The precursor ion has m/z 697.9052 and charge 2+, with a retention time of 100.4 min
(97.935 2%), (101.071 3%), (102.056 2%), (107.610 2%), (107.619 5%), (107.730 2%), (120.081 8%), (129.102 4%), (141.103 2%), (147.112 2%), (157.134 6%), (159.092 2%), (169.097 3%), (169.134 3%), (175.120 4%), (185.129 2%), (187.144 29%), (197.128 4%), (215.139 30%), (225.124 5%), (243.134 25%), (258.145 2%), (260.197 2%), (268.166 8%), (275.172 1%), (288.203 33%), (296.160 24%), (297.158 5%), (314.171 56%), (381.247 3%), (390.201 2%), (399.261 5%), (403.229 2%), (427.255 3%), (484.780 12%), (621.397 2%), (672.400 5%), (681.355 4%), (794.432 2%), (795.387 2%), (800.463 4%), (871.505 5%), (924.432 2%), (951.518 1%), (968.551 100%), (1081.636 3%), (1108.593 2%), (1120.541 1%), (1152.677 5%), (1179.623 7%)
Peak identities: 175.120 y1 +R, 288.203 y2 +I, 403.229 y3 +D, 672.400 y6 +GIV, 800.463 y7 +Q, 871.505 y8 +A, 968.551 y9 +P, 484.780 y9++, 1081.636 y10 +I, 1152.677 y11 +A, 243.134 b2 +EI, 314.171 b3 +A, 427.255 b4 +I, 951.518 y9-NH3, 225.124 b2-H2O, 296.160 b3-H2O, 102.056 a1, 215.139 a2, 399.261 a4, 141.103 int(PA-CO), 157.134 int(IA-CO), 169.097 int(PA), 185.129 int(IA), 297.158 int(PAQ), 101.071 Q immonium
Possible peptides:
1) EIAIPAQGIVDIR 0.99
Elemental formula: C62H107N17O19
Species: Nematostella vectensis

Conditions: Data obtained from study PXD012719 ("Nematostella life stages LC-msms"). The specimen is from Nematostella vectensis. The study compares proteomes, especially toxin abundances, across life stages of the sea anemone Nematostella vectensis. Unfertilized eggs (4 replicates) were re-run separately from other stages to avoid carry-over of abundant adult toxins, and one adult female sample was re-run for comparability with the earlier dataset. Cleavage enzyme: trypsin. Spectra were recorded on Q Exactive using HCD fragmentation.